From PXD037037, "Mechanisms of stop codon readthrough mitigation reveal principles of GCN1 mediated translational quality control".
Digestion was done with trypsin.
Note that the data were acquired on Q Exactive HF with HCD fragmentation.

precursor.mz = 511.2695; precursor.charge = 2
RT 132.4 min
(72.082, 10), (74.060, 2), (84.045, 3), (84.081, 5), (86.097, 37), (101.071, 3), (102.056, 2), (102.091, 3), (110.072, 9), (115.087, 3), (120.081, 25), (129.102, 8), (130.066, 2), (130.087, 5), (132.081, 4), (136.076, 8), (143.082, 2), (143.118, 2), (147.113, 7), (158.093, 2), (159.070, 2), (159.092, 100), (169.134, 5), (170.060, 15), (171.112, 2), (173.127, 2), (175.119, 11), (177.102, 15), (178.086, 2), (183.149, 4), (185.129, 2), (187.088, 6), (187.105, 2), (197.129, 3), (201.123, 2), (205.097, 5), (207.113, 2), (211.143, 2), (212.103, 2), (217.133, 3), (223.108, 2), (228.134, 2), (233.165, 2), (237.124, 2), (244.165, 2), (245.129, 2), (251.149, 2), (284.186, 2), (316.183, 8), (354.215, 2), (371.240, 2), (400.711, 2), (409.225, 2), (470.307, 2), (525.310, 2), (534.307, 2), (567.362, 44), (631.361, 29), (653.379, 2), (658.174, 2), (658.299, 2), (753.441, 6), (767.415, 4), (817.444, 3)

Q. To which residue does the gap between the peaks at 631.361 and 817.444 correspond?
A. The match is tryptophan (W): gap 186.083, residue mass 186.079.

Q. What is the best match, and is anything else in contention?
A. GFWPVM(ox)LR [95%]

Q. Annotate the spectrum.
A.
imm W	159.09
y5-CH4SO	567.36
imm L/I	86.10
y5	631.36
imm F	120.08
a2	177.10
y1	175.12
imm V	72.08
y5++	316.18
y6-CH4SO	753.44
b2-H2O	187.09
b2	205.10
internal-PV-CO	169.13
internal-PV	197.13
y6	817.44
y1-NH3	158.09
y4	534.31
y6-NH3++	400.71
y3-CH4SO	371.24
y4-CH4SO	470.31
y5-CH4SO++	284.19
y6++	409.23

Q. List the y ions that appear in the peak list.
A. y1, y4, y5 and y6.

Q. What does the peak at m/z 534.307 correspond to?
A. The m/z 534.307 peak is y4, meaning the last 4 residues (VMLR), charge 1+.

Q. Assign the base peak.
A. At m/z 159.092 the ion is imm W, which denotes the immonium ion of tryptophan.

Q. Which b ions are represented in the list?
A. b2.